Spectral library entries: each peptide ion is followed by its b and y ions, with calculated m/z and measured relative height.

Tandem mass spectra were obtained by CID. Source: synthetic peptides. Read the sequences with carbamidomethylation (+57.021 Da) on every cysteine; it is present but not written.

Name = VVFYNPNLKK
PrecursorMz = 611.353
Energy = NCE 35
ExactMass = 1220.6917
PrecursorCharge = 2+
199.144 67 (b2)
275.208 19 (y2)
300.197 1 (y5(2+))
346.213 67 (b3)
357.219 9 (y6(2+))
388.292 9 (y3)
438.751 25 (y7(2+))
502.335 11 (y4)
509.276 13 (b4)
512.285 999 (y8(2+))
538.300 3 (b9(2+))
561.819 203 (y9(2+))
599.388 228 (y5)
623.319 17 (b5)
713.430 275 (y6)
720.372 3 (b6)
834.414 6 (b7)
876.494 249 (y7)
947.499 31 (b8)
1023.562 431 (y8)
1075.594 19 (b9)
1122.631 8 (y9)
$$$$

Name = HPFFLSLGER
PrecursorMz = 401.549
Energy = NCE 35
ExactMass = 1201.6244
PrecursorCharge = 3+
175.119 91 (y1)
181.095 9 (y3(2+))
235.119 13 (b2)
237.637 163 (y4(2+))
265.132 3 (b4(2+))
281.153 226 (y5(2+))
304.162 67 (y2)
321.674 173 (b5(2+))
337.695 22 (y6(2+))
361.183 999 (y3)
365.190 376 (b6(2+))
382.187 16 (b3)
411.229 5 (y7(2+))
421.732 247 (b7(2+))
450.242 116 (b8(2+))
474.267 255 (y4)
484.764 4 (y8(2+))
514.764 8 (b9(2+))
529.256 190 (b4)
533.290 2 (y9(2+))
561.299 254 (y5)
642.340 184 (b5)
674.383 2 (y6)
729.372 169 (b6)
842.456 1 (b7)
$$$$

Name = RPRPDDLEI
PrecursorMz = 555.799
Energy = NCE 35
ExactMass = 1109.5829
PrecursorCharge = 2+
254.161 122 (b2)
261.145 8 (y2)
311.675 599 (b5(2+))
369.188 999 (b6(2+))
374.229 13 (y3)
410.262 47 (b3)
425.730 122 (b7(2+))
429.222 1 (y7(2+))
477.748 6 (y8(2+))
489.255 16 (y4)
490.251 450 (b8(2+))
507.315 7 (b4)
604.282 1 (y5)
622.342 31 (b5)
701.335 51 (y6)
737.369 32 (b6)
850.453 9 (b7)
857.436 97 (y7)
954.489 57 (y8)
979.496 4 (b8)
$$$$

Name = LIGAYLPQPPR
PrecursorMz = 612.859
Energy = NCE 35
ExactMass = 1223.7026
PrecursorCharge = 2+
175.119 3 (y1)
227.175 67 (b2)
272.172 4 (y2)
284.197 64 (b3)
297.672 4 (y5(2+))
354.214 3 (y6(2+))
355.234 98 (b4)
369.224 219 (y3)
435.745 15 (y7(2+))
471.264 2 (y8(2+))
497.283 20 (y4)
499.775 74 (y9(2+))
518.297 352 (b5)
556.317 33 (y10(2+))
594.336 999 (y5)
631.381 506 (b6)
707.420 328 (y6)
728.434 17 (b7)
856.493 218 (b8)
870.483 442 (y7)
941.520 34 (y8)
953.545 5 (b9)
998.542 397 (y9)
1050.598 6 (b10)
1111.626 1 (y10)
$$$$

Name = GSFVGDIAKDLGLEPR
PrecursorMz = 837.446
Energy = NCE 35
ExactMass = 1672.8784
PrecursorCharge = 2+
272.172 265 (y2)
292.129 26 (b3)
391.198 43 (b4)
401.214 113 (y3)
438.235 15 (b9(2+))
448.219 20 (b5)
464.267 24 (y8(2+))
514.298 77 (y4)
552.290 14 (b11(2+))
556.327 88 (y10(2+))
563.246 68 (b6)
571.320 294 (y5)
613.841 70 (y11(2+))
637.343 28 (b13(2+))
642.351 250 (y12(2+))
676.330 112 (b7)
684.404 848 (y6)
691.886 307 (y13(2+))
701.864 159 (b14(2+))
747.367 141 (b8)
750.391 66 (b15(2+))
765.420 188 (y14(2+))
799.431 680 (y7)
875.462 55 (b9)
927.526 549 (y8)
990.489 503 (b10)
998.563 999 (y9)
1103.573 186 (b11)
1111.647 530 (y10)
1160.595 40 (b12)
1226.674 138 (y11)
1273.679 112 (b13)
1283.695 622 (y12)
1382.764 66 (y13)
1402.721 541 (b14)
1499.774 37 (b15)
1529.832 2 (y14)
$$$$

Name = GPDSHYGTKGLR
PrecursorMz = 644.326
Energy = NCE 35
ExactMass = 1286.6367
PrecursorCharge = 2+
270.108 26 (b3)
288.203 14 (y2)
329.135 14 (b6(2+))
345.224 143 (y3)
357.140 33 (b4)
397.730 24 (y7(2+))
408.170 1 (b8(2+))
466.259 238 (y8(2+))
472.217 8 (b9(2+))
473.319 90 (y4)
494.199 263 (b5)
500.728 72 (b10(2+))
509.775 999 (y9(2+))
557.270 32 (b11(2+))
567.289 262 (y10(2+))
574.367 97 (y5)
615.815 120 (y11(2+))
631.389 756 (y6)
657.263 218 (b6)
714.284 42 (b7)
794.452 869 (y7)
815.332 57 (b8)
931.511 209 (y8)
943.427 97 (b9)
1000.448 23 (b10)
1018.543 94 (y9)
1113.532 85 (b11)
1133.570 55 (y10)
$$$$

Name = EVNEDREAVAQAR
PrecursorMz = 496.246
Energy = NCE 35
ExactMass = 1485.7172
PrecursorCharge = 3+
175.119 12 (y1)
187.611 6 (y3(2+))
223.130 103 (y4(2+))
229.118 32 (b2)
246.156 75 (y2)
272.664 197 (y5(2+))
308.182 59 (y6(2+))
343.161 3 (b3)
372.170 5 (b6(2+))
372.704 5 (y7(2+))
374.215 263 (y3)
436.691 22 (b7(2+))
445.252 999 (y4)
450.754 78 (y8(2+))
472.204 145 (b4)
472.209 145 (b8(2+))
508.268 341 (y9(2+))
521.744 114 (b9(2+))
544.320 482 (y5)
557.262 34 (b10(2+))
572.789 139 (y10(2+))
587.231 3 (b5)
615.357 67 (y6)
621.291 24 (b11(2+))
629.810 495 (y11(2+))
679.345 10 (y12(2+))
743.332 1 (b6)
744.400 9 (y7)
872.374 4 (b7)
900.501 1 (y8)
943.412 17 (b8)
1042.480 2 (b9)
1113.517 1 (b10)
$$$$